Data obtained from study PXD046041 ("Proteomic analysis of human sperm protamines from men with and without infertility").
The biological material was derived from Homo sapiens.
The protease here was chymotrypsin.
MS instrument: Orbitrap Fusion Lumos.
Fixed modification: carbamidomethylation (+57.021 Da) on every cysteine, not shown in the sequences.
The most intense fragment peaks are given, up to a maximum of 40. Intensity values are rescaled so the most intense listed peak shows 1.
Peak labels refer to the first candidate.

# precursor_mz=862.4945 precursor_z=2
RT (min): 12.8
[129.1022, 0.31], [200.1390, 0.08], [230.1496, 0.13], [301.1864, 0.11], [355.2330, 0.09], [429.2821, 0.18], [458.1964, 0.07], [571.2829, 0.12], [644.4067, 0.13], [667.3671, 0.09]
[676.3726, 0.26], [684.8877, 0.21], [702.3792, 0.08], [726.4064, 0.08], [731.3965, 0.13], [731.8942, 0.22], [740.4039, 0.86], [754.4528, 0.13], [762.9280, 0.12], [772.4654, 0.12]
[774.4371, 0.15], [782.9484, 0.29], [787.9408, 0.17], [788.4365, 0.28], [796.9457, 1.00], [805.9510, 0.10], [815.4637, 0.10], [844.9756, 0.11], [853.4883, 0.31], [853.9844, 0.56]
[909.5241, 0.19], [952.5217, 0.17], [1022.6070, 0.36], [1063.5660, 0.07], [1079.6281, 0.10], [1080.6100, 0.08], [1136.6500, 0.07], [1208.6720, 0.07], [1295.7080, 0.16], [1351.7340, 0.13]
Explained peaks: 702.38: y7, 815.46: y8, 952.52: y9, 1208.67: y11, 1295.71: y12, 762.93: y14(2+), 200.14: b2, 301.19: b3, 429.28: b4, 644.41: b6, 772.47: b7, 909.52: b8, 1022.61: b9, 1079.63: b10, 1136.65: b11, 1351.73: b13, 676.37: b13(2+), 740.40: b14(2+), 796.95: b15(2+), 355.23: y3-H2O, 754.45: b7-H2O, 667.37: b13-H2O(2+), 731.40: b14-H2O(2+), 731.89: b14-NH3(2+), 787.94: b15-H2O(2+), 788.44: b15-NH3(2+), 853.49: prec-H2O(2+), 853.98: prec-NH3(2+), 230.15: int. TK
What it could be:
#1 KATKSKQHLGGSQQLL, 99%
Bond coverage: 13 of 15; Protein's organism: Homo sapiens; Precursor neutral mass: 1722.974 Da; Specificity: one end was not made by the enzyme